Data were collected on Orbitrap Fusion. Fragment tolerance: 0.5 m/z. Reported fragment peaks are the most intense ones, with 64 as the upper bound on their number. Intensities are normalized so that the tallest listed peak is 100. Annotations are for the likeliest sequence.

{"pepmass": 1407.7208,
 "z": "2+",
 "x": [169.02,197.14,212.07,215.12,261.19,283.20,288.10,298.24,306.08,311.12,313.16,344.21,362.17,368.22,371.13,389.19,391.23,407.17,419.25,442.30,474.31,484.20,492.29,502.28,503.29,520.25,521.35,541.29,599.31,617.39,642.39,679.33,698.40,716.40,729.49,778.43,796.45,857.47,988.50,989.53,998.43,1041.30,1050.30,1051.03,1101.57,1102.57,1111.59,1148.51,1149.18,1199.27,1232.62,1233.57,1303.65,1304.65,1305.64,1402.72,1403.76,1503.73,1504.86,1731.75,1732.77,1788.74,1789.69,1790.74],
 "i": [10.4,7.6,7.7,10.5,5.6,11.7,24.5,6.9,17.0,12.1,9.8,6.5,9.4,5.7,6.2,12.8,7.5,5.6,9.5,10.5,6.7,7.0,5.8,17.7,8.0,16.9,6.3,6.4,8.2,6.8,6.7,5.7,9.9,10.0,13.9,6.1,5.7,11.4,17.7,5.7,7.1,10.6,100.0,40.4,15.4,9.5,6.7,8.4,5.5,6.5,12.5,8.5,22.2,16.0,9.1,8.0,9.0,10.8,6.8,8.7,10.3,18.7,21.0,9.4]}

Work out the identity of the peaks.
y3 313.16
y4 442.30
y5 541.29
y6 642.39
y7 729.49
y8 857.47
y9 988.50
y10 1101.57
y11 1232.62
y12 1303.65
y13 1402.72
y14 1503.73
y16 1731.75
y17 1788.74
y21 2+ 1050.30
b3 306.08
b4 419.25
b5 520.25
b6 617.39
b7 716.40
b3-H2O 288.10
b5-H2O 502.28
b6-H2O 599.31
b7-H2O 698.40
b8-NH3 796.45
a4 391.23
a5 492.29
a11 998.43
b5 iso1 521.35
y9 iso1 989.53
y10 iso1 1102.57
y11 iso1 1233.57
y12 iso1 1304.65
y14 iso1 1504.86
y16 iso1 1732.77
y17 iso1 1789.69

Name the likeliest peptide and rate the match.
- ASFITPVPGGVGPMTVAMLMQSTVESAK(+8), 0.99

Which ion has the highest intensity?
Ion: y21 2+. m/z: 1050.30. Corresponds to the last 21 residues (PGGVGPMTVAMLMQSTVESAK), charge 2+.

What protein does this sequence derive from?
C-1-tetrahydrofolate synthase, cytoplasmic (MTHFD1, P11586), residues 265 to 292.

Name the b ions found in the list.
b3, b4, b5, b6 and b7.